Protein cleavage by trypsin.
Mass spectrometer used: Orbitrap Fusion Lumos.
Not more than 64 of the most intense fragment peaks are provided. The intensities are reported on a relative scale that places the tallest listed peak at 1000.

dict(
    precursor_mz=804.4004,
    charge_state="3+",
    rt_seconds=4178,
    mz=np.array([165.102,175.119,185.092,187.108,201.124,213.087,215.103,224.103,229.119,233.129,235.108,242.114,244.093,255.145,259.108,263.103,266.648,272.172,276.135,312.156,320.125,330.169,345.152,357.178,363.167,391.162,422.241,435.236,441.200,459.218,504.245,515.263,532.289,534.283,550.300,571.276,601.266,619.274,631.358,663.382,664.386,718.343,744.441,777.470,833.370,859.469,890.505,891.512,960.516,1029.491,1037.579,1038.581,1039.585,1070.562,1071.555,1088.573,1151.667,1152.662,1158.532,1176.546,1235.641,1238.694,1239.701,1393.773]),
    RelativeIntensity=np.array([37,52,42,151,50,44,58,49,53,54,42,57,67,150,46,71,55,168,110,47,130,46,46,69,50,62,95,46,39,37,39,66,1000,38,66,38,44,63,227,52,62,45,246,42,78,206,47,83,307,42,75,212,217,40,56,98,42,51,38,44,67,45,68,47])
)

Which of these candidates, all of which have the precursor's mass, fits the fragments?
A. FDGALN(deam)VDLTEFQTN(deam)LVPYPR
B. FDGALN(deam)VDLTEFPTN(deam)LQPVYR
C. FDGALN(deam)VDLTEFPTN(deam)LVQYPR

Option A, FDGALN(deam)VDLTEFQTN(deam)LVPYPR. Matching the b and y ions to the spectrum gives 19 for A, 11 for B and 13 for C.

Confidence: almost certain
Fragment annotation:
y4	532.289
y8	960.516
y6	744.441
y5	631.358
y7	859.469
y2	272.172
int. N(deam)V-CO	187.108
y2-NH3	255.145
b3	320.125
int. FQ	276.135
y9	1088.573
b8	833.370
b2	263.103
int. DGAL	357.178
y10	1235.641
int. DGA	244.093
y4-NH3	515.263
b6	619.274
b4	391.162
int. N(deam)V	215.103
y9-NH3	1071.555
y4²⁺	266.648
int. LN(deam)	229.119
y1	175.119
int. LN(deam)-CO	201.124
a4	363.167
int. DLT-H2O	312.156
int. DLT	330.169
y3	435.236
b7	718.343
b11	1176.546
b6-H2O	601.266
a2	235.108
b10-H2O	1029.491
y9-H2O	1070.562
b5	504.245
b11-H2O	1158.532